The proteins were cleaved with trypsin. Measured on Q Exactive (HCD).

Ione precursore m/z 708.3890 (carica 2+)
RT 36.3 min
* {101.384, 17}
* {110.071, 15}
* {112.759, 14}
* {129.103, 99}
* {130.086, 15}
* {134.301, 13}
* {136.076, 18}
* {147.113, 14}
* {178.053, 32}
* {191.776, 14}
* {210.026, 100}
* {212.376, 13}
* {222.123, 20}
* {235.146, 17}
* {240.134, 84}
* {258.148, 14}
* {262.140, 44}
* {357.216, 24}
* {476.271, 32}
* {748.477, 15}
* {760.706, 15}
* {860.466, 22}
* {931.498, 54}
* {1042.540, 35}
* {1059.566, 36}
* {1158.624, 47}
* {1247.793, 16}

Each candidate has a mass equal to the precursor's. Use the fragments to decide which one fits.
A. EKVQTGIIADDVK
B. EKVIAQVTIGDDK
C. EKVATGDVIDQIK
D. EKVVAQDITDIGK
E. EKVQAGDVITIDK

Answer: E

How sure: firm
Peak annotations: 129.10 -> y1-H2O; 130.09 -> y1-NH3; 147.11 -> y1; 240.13 -> b2-H2O; 258.15 -> b2; 262.14 -> y2; 357.22 -> b3; 476.27 -> y4; 860.47 -> y8; 931.50 -> y9; 1042.54 -> y10-NH3; 1059.57 -> y10; 1158.62 -> y11